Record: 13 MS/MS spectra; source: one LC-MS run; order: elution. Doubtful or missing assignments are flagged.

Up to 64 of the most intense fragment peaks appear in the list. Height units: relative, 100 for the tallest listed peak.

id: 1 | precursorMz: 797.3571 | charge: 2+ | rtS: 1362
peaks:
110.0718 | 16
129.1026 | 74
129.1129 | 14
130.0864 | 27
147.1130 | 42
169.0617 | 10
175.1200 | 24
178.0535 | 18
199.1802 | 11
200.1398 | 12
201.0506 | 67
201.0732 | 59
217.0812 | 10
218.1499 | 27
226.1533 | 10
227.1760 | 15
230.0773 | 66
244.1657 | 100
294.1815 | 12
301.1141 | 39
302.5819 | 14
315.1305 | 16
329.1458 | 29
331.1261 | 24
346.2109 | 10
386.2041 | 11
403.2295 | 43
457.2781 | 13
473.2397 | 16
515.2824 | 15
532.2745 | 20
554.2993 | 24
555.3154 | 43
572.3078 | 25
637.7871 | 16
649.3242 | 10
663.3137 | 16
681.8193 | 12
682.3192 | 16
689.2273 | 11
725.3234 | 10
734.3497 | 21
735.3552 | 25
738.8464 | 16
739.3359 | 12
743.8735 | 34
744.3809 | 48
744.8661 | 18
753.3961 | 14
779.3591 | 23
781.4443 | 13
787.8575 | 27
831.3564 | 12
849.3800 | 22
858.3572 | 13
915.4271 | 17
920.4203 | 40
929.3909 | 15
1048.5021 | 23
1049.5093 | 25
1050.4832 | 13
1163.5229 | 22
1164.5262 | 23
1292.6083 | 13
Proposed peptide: DNAQDKADAMEGQAK with an M+2 precursor
Probability correct: 99%
Protein: Tropomyosin (GEV33_007527, A0A482D3R9) | Species: Tenebrio molitor
Ions assigned: 129.1026 [y1-H2O+] | 230.0773 [b2+] | 403.2295 [y4+] | 147.1130 [y1+] | 920.4203 [y9+] | 301.1141 [b3+] | 218.1499 [y2+] | 130.0864 [y1-NH3+] | 735.3552 [y7+ M+1] | 1049.5093 [y10+ M+1] | 1048.5021 [y10+] | 1164.5262 [y11+ M+1] | 1163.5229 [y11+] | 849.3800 [y8+] | 734.3497 [y7+] | 532.2745 [y5+] | 738.8464 [y14++] | 637.7871 [y12-NH3++] | 663.3137 [y6+] | 315.1305 [int(AQD)] | 682.3192 [y13++ M+1] | 929.3909 [b9+] | 858.3572 [b8+] | 200.1398 [y2-H2O+] | 831.3564 [y8-H2O+] | 681.8193 [y13++] | 386.2041 [y4-NH3+] | 725.3234 [b7-H2O+] | 346.2109 [y3+]

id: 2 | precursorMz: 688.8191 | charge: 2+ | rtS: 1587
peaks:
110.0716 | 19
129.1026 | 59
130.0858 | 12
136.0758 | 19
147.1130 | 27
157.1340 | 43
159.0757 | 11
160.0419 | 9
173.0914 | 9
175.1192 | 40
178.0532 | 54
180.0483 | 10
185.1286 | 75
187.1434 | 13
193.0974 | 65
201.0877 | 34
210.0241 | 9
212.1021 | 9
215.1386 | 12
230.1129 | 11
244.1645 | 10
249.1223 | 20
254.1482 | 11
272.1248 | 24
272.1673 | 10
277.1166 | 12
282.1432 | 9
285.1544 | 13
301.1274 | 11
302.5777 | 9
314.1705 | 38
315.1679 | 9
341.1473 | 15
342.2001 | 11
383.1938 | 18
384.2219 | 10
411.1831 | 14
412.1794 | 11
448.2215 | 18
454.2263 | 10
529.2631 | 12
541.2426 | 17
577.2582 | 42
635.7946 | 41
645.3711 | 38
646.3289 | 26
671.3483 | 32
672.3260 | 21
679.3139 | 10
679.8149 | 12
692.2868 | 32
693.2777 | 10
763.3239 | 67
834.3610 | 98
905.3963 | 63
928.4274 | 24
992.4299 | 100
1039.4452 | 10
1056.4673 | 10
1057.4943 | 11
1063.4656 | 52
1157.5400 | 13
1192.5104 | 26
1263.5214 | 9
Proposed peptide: LAEASAAADESE(cam)R
Probability correct: 65%
Lower-ranked matches: LAEASAAADE(cam)SER 10%
Ions assigned (first sequence): 992.4299 [y9+] | 834.3610 [y7+] | 185.1286 [b2+] | 763.3239 [y6+] | 905.3963 [y8+] | 1063.4656 [y10+] | 157.1340 [a2+] | 577.2582 [y4+] | 175.1192 [y1+] | 314.1705 [b3+] | 201.0877 [int(AE)] | 692.2868 [y5+] | 1192.5104 [y11+] | 272.1248 [int(AEA)] | 679.8149 [p-H2O++] | 159.0757 [int(AS)] | 230.1129 [int(ASA)] | 454.2263 [b5-H2O+] | 212.1021 [int(ASA-H2O)] | 173.0914 [int(AE-CO)]

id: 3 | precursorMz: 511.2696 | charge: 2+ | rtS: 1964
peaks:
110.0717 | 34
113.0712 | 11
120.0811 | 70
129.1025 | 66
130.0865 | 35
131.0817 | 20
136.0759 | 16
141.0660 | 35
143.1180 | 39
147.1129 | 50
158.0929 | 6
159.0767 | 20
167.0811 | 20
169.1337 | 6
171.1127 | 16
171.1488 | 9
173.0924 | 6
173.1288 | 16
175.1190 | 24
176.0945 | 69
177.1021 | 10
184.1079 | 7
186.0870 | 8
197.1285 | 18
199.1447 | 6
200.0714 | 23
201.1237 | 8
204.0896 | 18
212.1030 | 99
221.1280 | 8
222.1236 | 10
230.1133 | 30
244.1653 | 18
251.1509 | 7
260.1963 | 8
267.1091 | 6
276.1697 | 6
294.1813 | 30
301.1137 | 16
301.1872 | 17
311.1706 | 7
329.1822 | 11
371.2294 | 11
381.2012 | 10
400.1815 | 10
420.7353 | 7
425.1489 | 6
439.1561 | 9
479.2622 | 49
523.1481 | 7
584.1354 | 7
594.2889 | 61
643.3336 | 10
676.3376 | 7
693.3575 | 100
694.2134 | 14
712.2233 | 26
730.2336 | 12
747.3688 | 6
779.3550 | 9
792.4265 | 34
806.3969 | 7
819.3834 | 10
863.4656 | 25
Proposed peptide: GTAVVN(deam)GQFK
Probability correct: 99%
Precursor mass error: +0.6 ppm | Protein: thioredoxin-dependent peroxiredoxin (GEV33_009114, A0A8J6LHL4) | Species: Tenebrio molitor
Ions assigned: 693.3575 [y6+] | 212.1030 [b3-H2O+] | 120.0811 [immonium F] | 129.1025 [y1-H2O+] | 594.2889 [y5+] | 147.1129 [y1+] | 479.2622 [y4+] | 143.1180 [int(AV-CO)] | 141.0660 [b2-H2O+] | 130.0865 [y1-NH3+] | 792.4265 [y7+] | 230.1133 [b3+] | 294.1813 [y2+] | 863.4656 [y8+] | 159.0767 [b2+] | 131.0817 [a2+] | 301.1872 [a4+] | 301.1137 [int(N(deam)GQ)] | 171.1127 [int(AV)] | 329.1822 [b4+] | 371.2294 [int(TAVV)] | 400.1815 [int(VN(deam)GQ)] | 171.1488 [int(VV-CO)] | 186.0870 [int(GQ)] | 311.1706 [b4-H2O+] | 676.3376 [y6-NH3+] | 173.0924 [int(TA)] | 158.0929 [int(GQ-CO)] | 276.1697 [y2-H2O+] | 199.1447 [int(VV)]

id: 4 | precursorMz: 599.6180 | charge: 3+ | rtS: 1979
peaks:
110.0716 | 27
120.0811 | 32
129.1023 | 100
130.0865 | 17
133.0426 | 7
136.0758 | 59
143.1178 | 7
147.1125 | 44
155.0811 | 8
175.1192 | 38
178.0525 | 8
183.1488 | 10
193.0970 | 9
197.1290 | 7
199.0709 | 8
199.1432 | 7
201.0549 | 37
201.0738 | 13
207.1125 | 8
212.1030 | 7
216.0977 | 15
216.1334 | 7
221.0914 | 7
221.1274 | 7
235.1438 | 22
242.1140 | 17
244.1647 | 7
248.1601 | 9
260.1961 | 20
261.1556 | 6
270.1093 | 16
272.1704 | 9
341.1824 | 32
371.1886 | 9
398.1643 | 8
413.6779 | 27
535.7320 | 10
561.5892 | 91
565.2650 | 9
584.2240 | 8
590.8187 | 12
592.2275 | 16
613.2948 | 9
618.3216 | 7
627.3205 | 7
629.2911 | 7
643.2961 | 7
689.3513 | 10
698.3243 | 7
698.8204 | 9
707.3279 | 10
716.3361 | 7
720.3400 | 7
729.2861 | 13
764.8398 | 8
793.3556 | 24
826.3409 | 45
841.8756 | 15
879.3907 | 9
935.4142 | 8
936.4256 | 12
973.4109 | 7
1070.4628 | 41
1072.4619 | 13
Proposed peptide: IPGDQSKPFPHC(cam)C(cam)PR with an M+1 precursor
Probability correct: 99%
Protein: TFIIS N-terminal domain-containing protein (GEV33_012848, A0A8J6H9L9) | Species: Tenebrio molitor
Ions assigned: 561.5892 [y14+++] | 826.3409 [y6+] | 1070.4628 [y8+] | 175.1192 [y1+] | 120.0811 [immonium F] | 413.6779 [y6++] | 110.0716 [immonium H] | 793.3556 [y13++] | 592.2275 [y4+] | 270.1093 [int(PGD)] | 841.8756 [y14++] | 729.2861 [y5+] | 535.7320 [y8++] | 183.1488 [a2+] | 707.3279 [y11++] | 613.2948 [int(PGDQSK)] | 272.1704 [y2+] | 698.8204 [y11-NH3++] | 398.1643 [int(PGDQ)] | 764.8398 [y12++] | 643.2961 [y10++] | 698.3243 [y11-H2O++] | 133.0426 [immonium C(cam)] | 973.4109 [y7+]

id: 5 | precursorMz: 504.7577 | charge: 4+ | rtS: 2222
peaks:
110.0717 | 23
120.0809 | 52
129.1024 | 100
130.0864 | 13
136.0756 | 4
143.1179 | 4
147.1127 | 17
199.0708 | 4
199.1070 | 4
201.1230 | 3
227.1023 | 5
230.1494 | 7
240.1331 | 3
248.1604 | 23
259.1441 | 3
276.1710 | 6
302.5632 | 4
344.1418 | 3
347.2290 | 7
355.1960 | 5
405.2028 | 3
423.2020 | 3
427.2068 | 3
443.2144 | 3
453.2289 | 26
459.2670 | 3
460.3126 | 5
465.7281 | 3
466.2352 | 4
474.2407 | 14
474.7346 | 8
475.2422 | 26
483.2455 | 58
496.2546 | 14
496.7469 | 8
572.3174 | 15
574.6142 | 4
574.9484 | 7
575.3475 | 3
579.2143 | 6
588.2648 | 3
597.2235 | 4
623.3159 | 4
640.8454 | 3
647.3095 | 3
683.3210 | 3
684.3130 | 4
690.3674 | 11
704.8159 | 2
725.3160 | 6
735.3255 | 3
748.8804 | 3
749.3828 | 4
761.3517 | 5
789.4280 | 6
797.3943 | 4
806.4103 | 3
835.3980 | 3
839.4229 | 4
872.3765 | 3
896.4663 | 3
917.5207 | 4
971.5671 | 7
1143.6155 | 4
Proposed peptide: FKENSEHPEKVDDLVTK with an M+1 precursor
Probability correct: 99%
Protein: Uncharacterized protein (GEV33_006798, A0A8J6HLZ5) | Species: Tenebrio molitor
Ions assigned: 129.1024 [y1-H2O+] | 120.0809 [immonium F] | 248.1604 [y2+] | 110.0717 [immonium H] | 147.1127 [y1+] | 572.3174 [y10++] | 130.0864 [y1-NH3+] | 690.3674 [y6+] | 347.2290 [y3+] | 230.1494 [y2-H2O+] | 789.4280 [y7+] | 276.1710 [b2+] | 355.1960 [int(PEK)] | 460.3126 [y4+] | 623.3159 [y16+++] | 917.5207 [y8+] | 1143.6155 [y10+] | 797.3943 [y14-NH3++] | 749.3828 [y13++ M+1] | 443.2144 [int(VDDL)] | 872.3765 [b7+] | 735.3255 [b6+] | 575.3475 [y5+] | 748.8804 [y13++] | 640.8454 [y11++] | 259.1441 [b2-NH3+] | 459.2670 [y8++]

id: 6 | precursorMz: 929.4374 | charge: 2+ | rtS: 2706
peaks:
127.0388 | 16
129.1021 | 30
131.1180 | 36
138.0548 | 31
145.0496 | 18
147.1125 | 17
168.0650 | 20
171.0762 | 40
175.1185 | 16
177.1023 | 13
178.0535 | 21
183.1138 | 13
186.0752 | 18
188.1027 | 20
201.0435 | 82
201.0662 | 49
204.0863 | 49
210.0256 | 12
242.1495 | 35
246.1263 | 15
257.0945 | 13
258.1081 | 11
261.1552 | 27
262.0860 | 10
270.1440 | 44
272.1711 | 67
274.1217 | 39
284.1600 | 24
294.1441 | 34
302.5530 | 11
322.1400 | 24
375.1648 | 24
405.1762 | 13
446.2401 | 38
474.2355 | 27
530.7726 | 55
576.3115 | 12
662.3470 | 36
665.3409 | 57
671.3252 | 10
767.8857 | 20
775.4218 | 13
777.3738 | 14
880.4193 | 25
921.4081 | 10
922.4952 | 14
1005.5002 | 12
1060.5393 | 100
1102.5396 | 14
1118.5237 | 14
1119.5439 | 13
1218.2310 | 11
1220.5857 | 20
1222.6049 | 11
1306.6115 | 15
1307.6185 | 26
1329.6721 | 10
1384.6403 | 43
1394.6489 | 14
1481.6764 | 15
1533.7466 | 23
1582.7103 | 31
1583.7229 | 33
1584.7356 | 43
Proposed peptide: LC(cam)TSSSTNDNISSNLNK with an M+3 precursor
Probability correct: 40%
Lower-ranked matches: LC(cam)TSSSTNDN(deam)ISSNLNK with an M+2 precursor 30%; LC(cam)TSSSTN(deam)DNISSNLNK with an M+2 precursor 20%
Ions assigned (first sequence): 274.1217 [b2+] | 662.3470 [y6+] | 129.1021 [y1-H2O+] | 261.1552 [y2+] | 1307.6185 [y12+ M+1] | 375.1648 [b3+] | 147.1125 [y1+] | 246.1263 [a2+] | 1306.6115 [y12+] | 1118.5237 [y10+] | 775.4218 [y7+]

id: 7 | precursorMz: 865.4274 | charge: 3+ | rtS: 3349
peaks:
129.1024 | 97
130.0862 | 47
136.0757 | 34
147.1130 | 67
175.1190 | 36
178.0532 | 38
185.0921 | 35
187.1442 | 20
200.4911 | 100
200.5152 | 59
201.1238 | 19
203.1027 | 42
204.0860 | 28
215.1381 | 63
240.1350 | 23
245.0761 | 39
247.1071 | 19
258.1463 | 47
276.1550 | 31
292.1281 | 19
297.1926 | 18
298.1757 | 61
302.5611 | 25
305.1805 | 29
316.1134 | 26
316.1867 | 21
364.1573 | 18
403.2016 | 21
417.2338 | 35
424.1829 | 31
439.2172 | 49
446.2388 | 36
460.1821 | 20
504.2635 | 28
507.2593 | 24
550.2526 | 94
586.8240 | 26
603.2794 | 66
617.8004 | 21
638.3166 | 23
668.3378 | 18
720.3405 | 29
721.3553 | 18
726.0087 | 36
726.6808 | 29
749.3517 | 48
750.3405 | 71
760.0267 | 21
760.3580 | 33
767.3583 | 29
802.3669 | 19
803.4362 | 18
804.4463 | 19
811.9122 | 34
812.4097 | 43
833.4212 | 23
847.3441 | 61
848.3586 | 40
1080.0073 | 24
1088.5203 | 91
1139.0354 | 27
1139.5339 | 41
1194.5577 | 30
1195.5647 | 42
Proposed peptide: TTLTPEQNKEDTSADKITDEVEK with an M+2 precursor
Probability correct: 99%
Protein: Uncharacterized protein (GEV33_006969, A0A8J6HK50) | Species: Tenebrio molitor
Ions assigned: 129.1024 [y1-H2O+] | 1088.5203 [y19++] | 750.3405 [b14-NH3++] | 147.1130 [y1+] | 298.1757 [b3-H2O+] | 258.1463 [y2-H2O+] | 130.0862 [y1-NH3+] | 1195.5647 [y21++] | 203.1027 [b2+] | 1139.5339 [y20++ M+1] | 185.0921 [b2-H2O+] | 417.2338 [b4+] | 276.1550 [y2+] | 720.3405 [y6+] | 504.2635 [y4+] | 1139.0354 [y20++] | 1080.0073 [y19-NH3++] | 507.2593 [b9++] | 833.4212 [y7+] | 617.8004 [y11++] | 316.1867 [b3+] | 668.3378 [y12++]

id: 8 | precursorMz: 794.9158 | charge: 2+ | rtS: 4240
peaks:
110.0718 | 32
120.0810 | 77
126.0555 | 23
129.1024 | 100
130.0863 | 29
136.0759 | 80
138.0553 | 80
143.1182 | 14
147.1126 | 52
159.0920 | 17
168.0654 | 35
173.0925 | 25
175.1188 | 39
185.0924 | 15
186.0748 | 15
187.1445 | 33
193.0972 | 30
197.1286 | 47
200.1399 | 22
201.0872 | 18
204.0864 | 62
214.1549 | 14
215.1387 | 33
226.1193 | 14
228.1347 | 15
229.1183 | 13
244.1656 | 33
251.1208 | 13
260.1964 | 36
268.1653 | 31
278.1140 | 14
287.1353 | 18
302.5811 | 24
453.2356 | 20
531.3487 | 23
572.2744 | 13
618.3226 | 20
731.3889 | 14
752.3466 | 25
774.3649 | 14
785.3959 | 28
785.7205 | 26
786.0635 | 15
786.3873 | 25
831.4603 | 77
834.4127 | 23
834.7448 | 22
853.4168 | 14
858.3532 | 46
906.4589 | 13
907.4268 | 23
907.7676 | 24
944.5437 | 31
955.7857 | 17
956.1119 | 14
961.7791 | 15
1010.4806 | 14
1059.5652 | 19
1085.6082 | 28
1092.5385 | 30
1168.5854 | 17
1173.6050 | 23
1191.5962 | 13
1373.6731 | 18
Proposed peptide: ITAENDLGQDSAIIK with an M+1 precursor
Probability correct: 99%
Protein: non-specific serine/threonine protein kinase (GEV33_009698, A0A8J6LAL0) | Species: Tenebrio molitor
Ions assigned: 129.1024 [y1-H2O+] | 831.4603 [y8+] | 147.1126 [y1+] | 197.1286 [b2-H2O+] | 260.1964 [y2+] | 215.1387 [b2+] | 187.1445 [a2+] | 944.5437 [y9+] | 268.1653 [b3-H2O+] | 130.0863 [y1-NH3+] | 1173.6050 [y11+] | 531.3487 [y5+] | 1059.5652 [y10+]

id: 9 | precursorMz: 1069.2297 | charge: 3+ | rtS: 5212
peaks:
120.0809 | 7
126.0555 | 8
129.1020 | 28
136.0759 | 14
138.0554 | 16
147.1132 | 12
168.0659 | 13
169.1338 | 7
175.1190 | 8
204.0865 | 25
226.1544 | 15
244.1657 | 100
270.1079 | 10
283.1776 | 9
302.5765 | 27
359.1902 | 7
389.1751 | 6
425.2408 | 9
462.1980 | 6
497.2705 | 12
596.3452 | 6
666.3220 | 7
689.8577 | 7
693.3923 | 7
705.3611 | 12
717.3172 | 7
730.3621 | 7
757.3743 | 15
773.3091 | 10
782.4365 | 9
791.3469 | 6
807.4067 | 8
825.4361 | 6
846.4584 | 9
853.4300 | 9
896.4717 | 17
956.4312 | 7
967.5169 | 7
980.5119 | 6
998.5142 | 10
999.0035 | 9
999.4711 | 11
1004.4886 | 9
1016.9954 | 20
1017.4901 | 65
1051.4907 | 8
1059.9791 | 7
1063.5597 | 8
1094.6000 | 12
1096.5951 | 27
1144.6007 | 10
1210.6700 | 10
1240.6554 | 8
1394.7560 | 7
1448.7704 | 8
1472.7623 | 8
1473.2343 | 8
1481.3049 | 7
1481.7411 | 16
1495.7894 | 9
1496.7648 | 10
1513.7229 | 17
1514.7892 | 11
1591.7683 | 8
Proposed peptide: DTATGNTEKVPGKVDPVTGQITVNGGPVIDPK with an M+1 precursor
Probability correct: 90%
Protein: Moesin/ezrin/radixin homolog 1 (GEV33_008956, A0A8J6LA58) | Species: Tenebrio molitor
Ions assigned: 244.1657 [y2+] | 1017.4901 [b10+] | 129.1020 [y1-H2O+] | 1096.5951 [y11+] | 896.4717 [y9+] | 1513.7229 [b15+] | 757.3743 [b15++] | 226.1544 [y2-H2O+] | 1094.6000 [y22++] | 147.1132 [y1+] | 497.2705 [int(PGKVD)] | 999.4711 [b10-H2O+] | 773.3091 [b8-NH3+] | 270.1079 [b3-H2O+] | 998.5142 [b20++] | 1495.7894 [y15+] | 283.1776 [int(PGK)] | 782.4365 [y8+] | 846.4584 [y17++] | 425.2408 [int(PVID)] | 1240.6554 [b25++] | 1472.7623 [b30-NH3++] | 1394.7560 [y14+] | 359.1902 [y3+] | 596.3452 [y12-H2O++]

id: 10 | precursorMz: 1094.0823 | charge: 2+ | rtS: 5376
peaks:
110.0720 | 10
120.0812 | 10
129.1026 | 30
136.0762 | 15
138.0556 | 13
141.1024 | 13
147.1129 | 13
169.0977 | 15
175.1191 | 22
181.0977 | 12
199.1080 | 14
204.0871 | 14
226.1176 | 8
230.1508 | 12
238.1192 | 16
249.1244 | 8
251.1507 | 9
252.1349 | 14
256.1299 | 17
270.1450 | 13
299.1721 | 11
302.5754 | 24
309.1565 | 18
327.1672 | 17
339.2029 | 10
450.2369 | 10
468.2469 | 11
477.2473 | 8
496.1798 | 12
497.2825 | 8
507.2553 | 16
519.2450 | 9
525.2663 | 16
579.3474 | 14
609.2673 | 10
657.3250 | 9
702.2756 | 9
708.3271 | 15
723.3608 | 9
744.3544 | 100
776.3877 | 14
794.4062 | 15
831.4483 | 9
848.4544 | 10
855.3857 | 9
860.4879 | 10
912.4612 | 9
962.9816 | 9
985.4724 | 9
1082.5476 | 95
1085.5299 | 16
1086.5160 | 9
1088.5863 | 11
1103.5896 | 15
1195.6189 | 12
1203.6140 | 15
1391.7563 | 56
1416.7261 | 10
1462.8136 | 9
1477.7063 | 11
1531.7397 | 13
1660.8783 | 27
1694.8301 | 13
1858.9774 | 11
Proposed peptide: APSAPTPTAPVIPLQPQNEEK with an M+2 precursor
Probability correct: 99%
Protein: Ubiquitin-fold modifier-conjugating enzyme 1 (GEV33_014357, A0A8J6GYG4) | Species: Tenebrio molitor
Ions assigned: 744.3544 [y6+] | 1082.5476 [y9+] | 1391.7563 [y12+] | 129.1026 [y1-H2O+] | 1660.8783 [y15+] | 309.1565 [b4-H2O+] | 256.1299 [b3+] | 327.1672 [b4+] | 525.2663 [b6+] | 507.2553 [b6-H2O+] | 238.1192 [b3-H2O+] | 169.0977 [b2+] | 794.4062 [b9+] | 776.3877 [b9-H2O+] | 252.1349 [int(APT-H2O)] | 199.1080 [int(PT)] | 579.3474 [int(PTAPVI)] | 141.1024 [a2+] | 147.1129 [y1+] | 270.1450 [int(APT)] | 1195.6189 [y10+] | 181.0977 [int(PT-H2O)] | 468.2469 [int(PTPTA)] | 299.1721 [a4+] | 1858.9774 [y17+] | 339.2029 [int(PLQ)] | 723.3608 [b8+] | 519.2450 [y4+] | 855.3857 [y7-NH3+] | 226.1176 [int(QP)]

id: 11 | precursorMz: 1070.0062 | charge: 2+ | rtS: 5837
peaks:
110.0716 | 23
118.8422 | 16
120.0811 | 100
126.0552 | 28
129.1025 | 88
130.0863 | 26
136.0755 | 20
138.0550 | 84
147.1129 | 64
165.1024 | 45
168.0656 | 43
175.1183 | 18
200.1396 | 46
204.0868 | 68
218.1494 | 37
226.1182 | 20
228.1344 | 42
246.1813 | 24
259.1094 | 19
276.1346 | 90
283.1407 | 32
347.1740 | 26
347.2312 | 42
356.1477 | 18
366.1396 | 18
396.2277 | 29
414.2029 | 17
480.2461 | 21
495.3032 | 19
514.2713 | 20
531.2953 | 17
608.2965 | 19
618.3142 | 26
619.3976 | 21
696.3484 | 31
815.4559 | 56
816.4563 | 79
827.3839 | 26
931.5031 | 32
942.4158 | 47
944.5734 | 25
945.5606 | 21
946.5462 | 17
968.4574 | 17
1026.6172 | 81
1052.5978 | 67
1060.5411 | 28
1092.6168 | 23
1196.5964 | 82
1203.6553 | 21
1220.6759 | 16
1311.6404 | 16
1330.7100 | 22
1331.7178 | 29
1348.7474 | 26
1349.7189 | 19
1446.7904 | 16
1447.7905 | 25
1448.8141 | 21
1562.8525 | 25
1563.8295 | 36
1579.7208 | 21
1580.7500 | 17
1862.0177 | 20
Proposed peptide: GPQLYHMDPSGTFVQFDAK with an M+1 precursor
Probability correct: 99%
Protein: Proteasome subunit alpha type (GEV33_004250, A0A8J6LMW3) | Species: Tenebrio molitor
Ions assigned: 120.0811 [immonium F] | 129.1025 [y1-H2O+] | 1196.5964 [y11+] | 147.1129 [y1+] | 942.4158 [b8+] | 200.1396 [y2-H2O+] | 218.1494 [y2+] | 283.1407 [b3+] | 696.3484 [b6+] | 396.2277 [b4+] | 130.0863 [y1-NH3+] | 827.3839 [b7+] | 110.0716 [immonium H] | 480.2461 [y4+] | 1579.7208 [y14+] | 136.0755 [immonium Y]

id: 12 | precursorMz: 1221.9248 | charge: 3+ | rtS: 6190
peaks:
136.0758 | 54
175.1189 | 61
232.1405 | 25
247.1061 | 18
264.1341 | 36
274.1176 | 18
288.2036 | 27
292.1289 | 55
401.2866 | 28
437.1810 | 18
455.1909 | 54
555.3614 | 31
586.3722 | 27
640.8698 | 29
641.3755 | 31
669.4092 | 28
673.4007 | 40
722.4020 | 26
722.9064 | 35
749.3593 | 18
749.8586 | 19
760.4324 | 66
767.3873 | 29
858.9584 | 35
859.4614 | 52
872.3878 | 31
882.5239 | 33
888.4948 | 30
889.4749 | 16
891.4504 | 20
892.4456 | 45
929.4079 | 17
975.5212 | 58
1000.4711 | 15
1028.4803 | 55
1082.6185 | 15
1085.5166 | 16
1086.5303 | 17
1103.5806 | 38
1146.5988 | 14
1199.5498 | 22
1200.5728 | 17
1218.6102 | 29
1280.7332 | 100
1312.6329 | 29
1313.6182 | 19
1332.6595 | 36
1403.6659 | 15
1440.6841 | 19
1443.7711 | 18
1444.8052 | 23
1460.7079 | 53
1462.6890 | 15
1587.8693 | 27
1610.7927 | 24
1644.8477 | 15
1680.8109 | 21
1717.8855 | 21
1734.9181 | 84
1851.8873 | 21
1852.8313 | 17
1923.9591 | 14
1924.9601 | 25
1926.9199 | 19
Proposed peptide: AASVSDHGFGVGGGLQGLSLGNGYGANDQSQSSGQIIR with an M+2 precursor
Probability correct: 50%
Lower-ranked matches: AASVSDHGFGVGGGLQGLSLGN(deam)GYGANDQSQSSGQIIR with an M+1 precursor 50%
Protein: Fibroin heavy chain-like (GEV33_004726, A0A8J6LG41) | Species: Tenebrio molitor
Ions assigned (first sequence): 760.4324 [y7+] | 175.1189 [y1+] | 975.5212 [y9+] | 292.1289 [int(YGA)] | 1028.4803 [b11+] | 136.0758 [immonium Y] | 1460.7079 [y14+] | 673.4007 [y6+] | 1103.5806 [y10+] | 1332.6595 [y12+] | 872.3878 [b9+] | 888.4948 [y8+] | 1312.6329 [b15+] | 1218.6102 [y11+] | 401.2866 [y3+] | 586.3722 [y5+] | 288.2036 [y2+] | 1610.7927 [b18+] | 1199.5498 [b14+] | 1851.8873 [y18+] | 1680.8109 [y16+] | 1440.6841 [b16+] | 749.8586 [b17++ M+1] | 749.3593 [b17++] | 929.4079 [b10+] | 1085.5166 [b12+] | 1403.6659 [y13+]

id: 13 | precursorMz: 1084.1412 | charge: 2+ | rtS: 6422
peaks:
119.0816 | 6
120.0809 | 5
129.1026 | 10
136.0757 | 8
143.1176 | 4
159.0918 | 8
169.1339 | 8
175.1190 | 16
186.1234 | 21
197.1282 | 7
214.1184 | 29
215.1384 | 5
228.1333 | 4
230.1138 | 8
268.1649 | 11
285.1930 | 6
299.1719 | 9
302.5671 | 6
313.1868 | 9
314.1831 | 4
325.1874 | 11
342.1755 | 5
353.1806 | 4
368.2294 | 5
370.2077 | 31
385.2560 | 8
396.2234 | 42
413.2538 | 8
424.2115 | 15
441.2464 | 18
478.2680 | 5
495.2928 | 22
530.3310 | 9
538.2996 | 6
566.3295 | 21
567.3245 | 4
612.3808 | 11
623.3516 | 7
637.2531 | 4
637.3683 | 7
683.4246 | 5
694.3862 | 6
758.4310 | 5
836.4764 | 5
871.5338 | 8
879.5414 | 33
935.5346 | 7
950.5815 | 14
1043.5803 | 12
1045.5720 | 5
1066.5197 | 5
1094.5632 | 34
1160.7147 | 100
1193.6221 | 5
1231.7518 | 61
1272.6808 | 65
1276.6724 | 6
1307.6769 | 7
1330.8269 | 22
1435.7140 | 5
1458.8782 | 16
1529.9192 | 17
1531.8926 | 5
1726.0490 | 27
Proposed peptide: GGVVGAPVAQVAPIAPVAPVAVAR with an M+1 precursor
Probability correct: 99%
Protein: Uncharacterized protein (GEV33_006682, A0A8J6HK45) | Species: Tenebrio molitor
Ions assigned: 1160.7147 [y12+] | 1231.7518 [y13+] | 396.2234 [int(PVAQ)] | 879.5414 [y9+] | 370.2077 [b5+] | 214.1184 [b3+] | 1726.0490 [y18+] | 495.2928 [int(PVAQV)] | 1330.8269 [y14+] | 186.1234 [a3+] | 566.3295 [int(PVAQVA)] | 441.2464 [b6+] | 1529.9192 [y16+] | 175.1190 [y1+] | 1458.8782 [y15+] | 950.5815 [y10+] | 268.1649 [int(APV)] | 612.3808 [y6+] | 325.1874 [int(VGAP)] | 313.1868 [b4+] | 299.1719 [int(VAQ)] | 169.1339 [int(PV-CO)] | 413.2538 [a6+] | 935.5346 [b11+] | 637.3683 [b8+] | 197.1282 [int(PV)] | 285.1930 [a4+] | 538.2996 [b7+] | 836.4764 [b10+] | 683.4246 [y7+] | 228.1333 [int(QV)]

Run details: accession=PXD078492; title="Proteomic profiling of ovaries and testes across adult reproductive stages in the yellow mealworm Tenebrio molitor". Organism(s): Tenebrio molitor. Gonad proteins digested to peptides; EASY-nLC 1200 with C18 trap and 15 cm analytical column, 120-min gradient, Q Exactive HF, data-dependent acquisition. Experimental condition: material: ovary; time: 1 days post-eclosion. Proteins were cut into peptides with trypsin. Tandem mass spectra were obtained on Q Exactive HF by means of HCD fragmentation.